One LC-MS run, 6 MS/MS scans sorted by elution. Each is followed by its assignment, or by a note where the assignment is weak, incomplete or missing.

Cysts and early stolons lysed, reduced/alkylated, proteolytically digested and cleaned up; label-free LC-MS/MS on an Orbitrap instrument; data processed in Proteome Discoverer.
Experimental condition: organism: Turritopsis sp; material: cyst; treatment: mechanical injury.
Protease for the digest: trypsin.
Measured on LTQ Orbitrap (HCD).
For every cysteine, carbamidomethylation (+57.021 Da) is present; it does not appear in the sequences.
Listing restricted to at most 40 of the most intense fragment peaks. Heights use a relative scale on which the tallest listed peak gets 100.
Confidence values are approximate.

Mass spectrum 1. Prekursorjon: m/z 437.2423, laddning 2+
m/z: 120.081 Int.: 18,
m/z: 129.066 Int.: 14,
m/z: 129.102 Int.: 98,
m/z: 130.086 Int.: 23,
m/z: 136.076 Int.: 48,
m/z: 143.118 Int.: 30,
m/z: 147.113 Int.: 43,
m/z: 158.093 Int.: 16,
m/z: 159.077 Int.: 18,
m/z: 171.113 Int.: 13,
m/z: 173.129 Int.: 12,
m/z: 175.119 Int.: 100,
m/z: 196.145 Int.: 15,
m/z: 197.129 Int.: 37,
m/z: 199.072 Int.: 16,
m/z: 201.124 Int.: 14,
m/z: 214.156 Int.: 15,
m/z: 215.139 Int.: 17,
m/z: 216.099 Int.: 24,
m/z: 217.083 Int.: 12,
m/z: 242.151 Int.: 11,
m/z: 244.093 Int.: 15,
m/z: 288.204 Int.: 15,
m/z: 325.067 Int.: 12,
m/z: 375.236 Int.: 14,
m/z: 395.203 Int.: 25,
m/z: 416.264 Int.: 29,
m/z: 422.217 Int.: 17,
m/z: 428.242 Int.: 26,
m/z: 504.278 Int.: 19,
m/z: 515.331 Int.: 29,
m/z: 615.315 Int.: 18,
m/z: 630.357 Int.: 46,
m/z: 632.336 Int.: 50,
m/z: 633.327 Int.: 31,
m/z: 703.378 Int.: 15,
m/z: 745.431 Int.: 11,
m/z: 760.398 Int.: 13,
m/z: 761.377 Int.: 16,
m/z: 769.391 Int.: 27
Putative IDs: unknown

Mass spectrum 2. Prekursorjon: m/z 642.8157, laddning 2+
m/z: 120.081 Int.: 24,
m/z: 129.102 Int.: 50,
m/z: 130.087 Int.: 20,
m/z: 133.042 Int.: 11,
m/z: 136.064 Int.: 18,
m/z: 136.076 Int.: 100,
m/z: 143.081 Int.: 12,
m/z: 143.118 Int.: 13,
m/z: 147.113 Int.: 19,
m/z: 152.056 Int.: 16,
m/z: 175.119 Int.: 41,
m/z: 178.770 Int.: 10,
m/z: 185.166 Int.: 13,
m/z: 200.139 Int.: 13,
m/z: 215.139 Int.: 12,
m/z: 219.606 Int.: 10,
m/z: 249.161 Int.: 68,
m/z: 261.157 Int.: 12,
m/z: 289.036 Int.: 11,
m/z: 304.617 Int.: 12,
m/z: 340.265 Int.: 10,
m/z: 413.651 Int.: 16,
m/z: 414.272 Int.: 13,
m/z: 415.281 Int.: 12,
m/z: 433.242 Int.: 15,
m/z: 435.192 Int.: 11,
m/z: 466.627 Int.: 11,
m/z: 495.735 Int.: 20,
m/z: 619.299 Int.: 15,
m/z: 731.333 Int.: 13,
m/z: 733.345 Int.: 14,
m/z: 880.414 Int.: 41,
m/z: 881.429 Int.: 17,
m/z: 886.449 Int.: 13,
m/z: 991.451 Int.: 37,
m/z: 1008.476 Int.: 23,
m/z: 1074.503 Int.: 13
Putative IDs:
- IYQFNGETANK (near certain)
Fragment assignments: Imm-F at 120.081 | y(1)-H2O at 129.102 | y(1)-NH3 at 130.087 | Imm-Y at 136.076 | y(1) at 147.113 | a(2) at 249.161 | y(2) at 261.157 | y(4) at 433.242 | y(9)-H2O^2 at 495.735 | y(6) at 619.299 | y(7) at 733.345 | y(8) at 880.414 | y(9)-NH3 at 991.451 | y(9) at 1008.476

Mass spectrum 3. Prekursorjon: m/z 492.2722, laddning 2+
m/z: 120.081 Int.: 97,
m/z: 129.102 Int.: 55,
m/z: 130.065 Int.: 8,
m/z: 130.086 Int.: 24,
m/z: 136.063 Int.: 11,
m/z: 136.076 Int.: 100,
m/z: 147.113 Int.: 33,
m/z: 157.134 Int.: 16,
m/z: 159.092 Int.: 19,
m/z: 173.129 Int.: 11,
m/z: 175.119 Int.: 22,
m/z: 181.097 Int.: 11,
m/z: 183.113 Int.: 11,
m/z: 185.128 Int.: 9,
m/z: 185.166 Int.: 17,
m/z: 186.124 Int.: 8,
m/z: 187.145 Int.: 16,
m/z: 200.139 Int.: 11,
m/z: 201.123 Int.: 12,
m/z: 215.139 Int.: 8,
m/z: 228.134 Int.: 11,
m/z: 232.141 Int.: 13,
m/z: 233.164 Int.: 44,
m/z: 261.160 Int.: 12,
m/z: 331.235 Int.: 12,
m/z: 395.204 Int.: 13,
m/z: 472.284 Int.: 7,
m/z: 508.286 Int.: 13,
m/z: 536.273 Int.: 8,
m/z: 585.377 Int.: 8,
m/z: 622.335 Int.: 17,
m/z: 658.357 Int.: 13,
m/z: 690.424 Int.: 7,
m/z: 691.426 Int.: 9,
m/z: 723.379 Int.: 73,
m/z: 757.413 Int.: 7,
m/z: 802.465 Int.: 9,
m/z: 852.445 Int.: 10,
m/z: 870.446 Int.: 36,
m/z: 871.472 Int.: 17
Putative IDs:
- IFTNLYGR (near certain)
Fragment assignments: Imm-F at 120.081 | Imm-Y at 136.076 | y(1) at 175.119 | internal NL-CO at 200.139 | internal NL at 228.134 | y(2) at 232.141 | a(2) at 233.164 | b(2) at 261.160 | y(3) at 395.204 | y(4) at 508.286 | y(5) at 622.335 | y(6) at 723.379 | y(7)-H2O at 852.445 | y(7) at 870.446

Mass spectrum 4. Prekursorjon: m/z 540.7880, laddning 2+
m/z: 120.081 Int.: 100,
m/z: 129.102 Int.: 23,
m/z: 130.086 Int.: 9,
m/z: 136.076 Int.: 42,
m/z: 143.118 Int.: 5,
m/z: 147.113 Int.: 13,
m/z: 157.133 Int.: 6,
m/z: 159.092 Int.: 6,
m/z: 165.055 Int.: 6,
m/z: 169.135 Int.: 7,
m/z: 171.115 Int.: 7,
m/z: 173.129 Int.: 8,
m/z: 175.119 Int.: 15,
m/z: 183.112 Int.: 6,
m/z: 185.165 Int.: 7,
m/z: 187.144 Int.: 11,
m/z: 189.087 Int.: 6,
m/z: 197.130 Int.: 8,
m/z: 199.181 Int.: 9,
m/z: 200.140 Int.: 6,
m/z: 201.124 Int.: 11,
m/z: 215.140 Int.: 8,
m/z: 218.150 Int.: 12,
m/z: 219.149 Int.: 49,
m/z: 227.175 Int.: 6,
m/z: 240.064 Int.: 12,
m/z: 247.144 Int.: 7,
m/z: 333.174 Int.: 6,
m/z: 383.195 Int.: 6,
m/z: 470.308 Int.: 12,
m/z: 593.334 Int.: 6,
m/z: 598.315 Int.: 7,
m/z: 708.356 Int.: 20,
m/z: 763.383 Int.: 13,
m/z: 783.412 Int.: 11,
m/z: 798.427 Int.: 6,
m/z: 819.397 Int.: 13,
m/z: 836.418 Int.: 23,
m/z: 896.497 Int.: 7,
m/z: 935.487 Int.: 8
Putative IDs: no peptide assigned

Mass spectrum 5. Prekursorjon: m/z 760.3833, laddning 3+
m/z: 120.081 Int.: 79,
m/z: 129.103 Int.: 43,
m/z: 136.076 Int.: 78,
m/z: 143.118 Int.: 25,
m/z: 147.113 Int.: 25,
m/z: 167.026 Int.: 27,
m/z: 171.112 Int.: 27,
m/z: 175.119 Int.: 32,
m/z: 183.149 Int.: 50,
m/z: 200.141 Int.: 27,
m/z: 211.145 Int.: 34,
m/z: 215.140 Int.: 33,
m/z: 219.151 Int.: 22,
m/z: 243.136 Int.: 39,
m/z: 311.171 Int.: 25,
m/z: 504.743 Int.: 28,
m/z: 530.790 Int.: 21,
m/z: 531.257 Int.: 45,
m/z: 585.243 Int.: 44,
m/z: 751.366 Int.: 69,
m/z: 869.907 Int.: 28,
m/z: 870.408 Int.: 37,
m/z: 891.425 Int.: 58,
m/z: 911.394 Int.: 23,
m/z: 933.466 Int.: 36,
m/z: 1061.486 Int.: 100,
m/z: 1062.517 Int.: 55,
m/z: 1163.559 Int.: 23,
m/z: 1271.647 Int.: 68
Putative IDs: no peptide assigned

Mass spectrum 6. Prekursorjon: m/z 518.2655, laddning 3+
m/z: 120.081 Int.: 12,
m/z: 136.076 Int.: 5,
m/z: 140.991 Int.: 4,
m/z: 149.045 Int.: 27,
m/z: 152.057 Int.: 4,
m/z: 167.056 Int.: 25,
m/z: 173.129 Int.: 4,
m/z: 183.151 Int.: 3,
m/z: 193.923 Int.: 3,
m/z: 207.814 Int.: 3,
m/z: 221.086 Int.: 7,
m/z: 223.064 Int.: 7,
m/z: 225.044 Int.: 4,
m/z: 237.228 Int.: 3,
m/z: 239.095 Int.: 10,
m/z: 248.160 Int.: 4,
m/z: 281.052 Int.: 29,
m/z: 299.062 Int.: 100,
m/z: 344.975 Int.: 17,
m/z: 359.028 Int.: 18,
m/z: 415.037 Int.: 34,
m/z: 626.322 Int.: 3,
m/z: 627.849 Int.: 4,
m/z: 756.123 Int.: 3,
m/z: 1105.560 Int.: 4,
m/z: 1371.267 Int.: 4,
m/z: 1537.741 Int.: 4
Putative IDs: no reliable match